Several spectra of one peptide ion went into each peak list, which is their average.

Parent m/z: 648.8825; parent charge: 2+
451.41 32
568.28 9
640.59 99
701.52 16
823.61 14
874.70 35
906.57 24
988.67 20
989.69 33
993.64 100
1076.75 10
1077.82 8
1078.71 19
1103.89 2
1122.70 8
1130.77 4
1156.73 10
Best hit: (itraq8)-SGFINLVSR - probable
Elemental formula: C51[13C]7H97N16[15N]O16
Calculated mass: 1295.7504 Da
Explained intensity: 11%
What each peak is: a3+ = 568.28 | y6+ = 701.52 | b5+ = 823.61 | b8+ = 1122.70

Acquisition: Sample: Arabidopsis thaliana. For these spectra the fragmentation method was CID. Fragment tolerance: 0.5 m/z.